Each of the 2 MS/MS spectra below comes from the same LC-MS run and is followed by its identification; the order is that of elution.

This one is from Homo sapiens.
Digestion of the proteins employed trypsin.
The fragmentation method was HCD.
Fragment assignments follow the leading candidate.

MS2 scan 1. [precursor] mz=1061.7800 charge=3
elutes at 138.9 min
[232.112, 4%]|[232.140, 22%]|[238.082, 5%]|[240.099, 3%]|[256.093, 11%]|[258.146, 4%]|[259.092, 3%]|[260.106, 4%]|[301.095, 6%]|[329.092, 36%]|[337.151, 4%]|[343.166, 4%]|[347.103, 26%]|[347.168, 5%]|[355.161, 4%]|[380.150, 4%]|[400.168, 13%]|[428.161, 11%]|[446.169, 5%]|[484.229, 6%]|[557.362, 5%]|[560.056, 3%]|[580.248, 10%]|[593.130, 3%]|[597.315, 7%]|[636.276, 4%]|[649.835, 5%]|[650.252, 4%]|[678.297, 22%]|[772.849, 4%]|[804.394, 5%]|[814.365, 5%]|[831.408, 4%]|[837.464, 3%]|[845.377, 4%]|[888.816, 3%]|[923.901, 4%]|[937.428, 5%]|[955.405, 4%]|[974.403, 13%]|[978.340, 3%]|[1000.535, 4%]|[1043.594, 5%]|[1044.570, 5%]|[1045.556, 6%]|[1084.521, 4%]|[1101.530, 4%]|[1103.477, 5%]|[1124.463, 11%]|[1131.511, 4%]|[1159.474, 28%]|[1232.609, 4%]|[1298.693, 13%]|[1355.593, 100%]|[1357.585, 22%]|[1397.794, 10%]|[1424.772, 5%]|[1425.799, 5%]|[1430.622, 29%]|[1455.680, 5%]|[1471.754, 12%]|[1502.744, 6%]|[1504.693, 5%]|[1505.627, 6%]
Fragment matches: [(232.140, "y2 +GR"), (347.168, "y3 +D"), (484.229, "y4 +H"), (597.315, "y5 +L"), (814.365, "y7 +GC[Carbamidomethyl]"), (974.403, "y8 +C[Carbamidomethyl]"), (1159.474, "y10 +GQ"), (580.248, "y10²⁺"), (1355.593, "y12 +PV"), (678.297, "y12²⁺"), (347.103, "b3 +EGC[Carbamidomethyl]"), (446.169, "b4 +V"), (329.092, "b3-H2O"), (428.161, "b4-H2O"), (978.340, "b9-H2O"), (232.112, "int(C[Carbamidomethyl]V-CO)"), (258.146, "int(LSG)"), (260.106, "int(C[Carbamidomethyl]V)")]
Proposed peptide: EGC[Carbamidomethyl]VC[Carbamidomethyl]DAGFVLSGDTC[Carbamidomethyl]VPVGQC[Carbamidomethyl]GC[Carbamidomethyl]LHDGR picked at isotope +1
Confidence: probable, 90%
Runners-up: none
Modified residues: carbamidomethylation on C3, carbamidomethylation on C5, carbamidomethylation on C16, carbamidomethylation on C22 and carbamidomethylation on C24
Monoisotopic mass: 3181.3144 Da
Residues whose order the peaks leave open: E1-C3, C5-V17, P18-V19, G20-Q21, G23-C24, G28-R29

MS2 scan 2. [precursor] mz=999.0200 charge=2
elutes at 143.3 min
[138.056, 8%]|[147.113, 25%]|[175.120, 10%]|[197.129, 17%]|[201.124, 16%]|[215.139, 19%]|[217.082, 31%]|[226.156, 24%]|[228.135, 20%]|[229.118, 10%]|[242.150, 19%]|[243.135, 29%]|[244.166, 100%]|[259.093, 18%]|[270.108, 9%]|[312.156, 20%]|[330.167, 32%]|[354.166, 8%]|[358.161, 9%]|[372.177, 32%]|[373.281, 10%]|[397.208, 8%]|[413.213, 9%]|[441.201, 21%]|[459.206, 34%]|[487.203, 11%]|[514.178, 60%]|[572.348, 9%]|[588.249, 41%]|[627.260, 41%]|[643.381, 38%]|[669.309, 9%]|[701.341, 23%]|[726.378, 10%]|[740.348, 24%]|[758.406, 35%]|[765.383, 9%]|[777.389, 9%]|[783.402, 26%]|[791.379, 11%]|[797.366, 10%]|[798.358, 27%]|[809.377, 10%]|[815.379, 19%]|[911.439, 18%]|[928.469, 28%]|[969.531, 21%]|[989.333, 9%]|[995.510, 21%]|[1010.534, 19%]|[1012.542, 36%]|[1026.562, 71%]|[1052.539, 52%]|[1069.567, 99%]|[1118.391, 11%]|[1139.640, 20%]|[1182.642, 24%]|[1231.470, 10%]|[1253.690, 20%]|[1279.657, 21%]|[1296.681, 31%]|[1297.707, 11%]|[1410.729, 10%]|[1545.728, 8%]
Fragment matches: [(147.113, "y1 +K"), (244.166, "y2 +P"), (572.348, "y5 +NTL"), (643.381, "y6 +A"), (758.406, "y7 +D"), (1012.542, "y9 +PR[Deamidated]"), (1069.567, "y10 +G"), (1182.642, "y11 +L"), (1296.681, "y12 +N"), (217.082, "b2 +TD"), (330.167, "b3 +L"), (459.206, "b4 +E"), (588.249, "b5 +E"), (701.341, "b6 +L"), (815.379, "b7 +N"), (928.469, "b8 +L"), (226.156, "y2-H2O"), (995.510, "y9-NH3"), (1052.539, "y10-NH3"), (1279.657, "y12-NH3"), (312.156, "b3-H2O"), (441.201, "b4-H2O"), (797.366, "b7-H2O"), (798.358, "b7-NH3"), (911.439, "b8-NH3"), (669.309, "b12-NH3²⁺"), (197.129, "int(TL-H2O)"), (201.124, "int(DL-CO)"), (215.139, "int(TL)"), (228.135, "int(LN)"), (229.118, "int(DL)"), (243.135, "int(LE)"), (259.093, "int(EE)"), (354.166, "int(LEE-H2O)"), (358.161, "int(DLE)"), (372.177, "int(LEE)"), (487.203, "int(DLEE)")]
Proposed peptide: TDLEELNLGPR[Deamidated]DANTLPK
Confidence: confident, 99%
Runners-up: none
Modified residues: citrullination on R11
Monoisotopic mass: 1996.0113 Da
Residues whose order the peaks leave open: T1-D2, P10-R11, N14-L16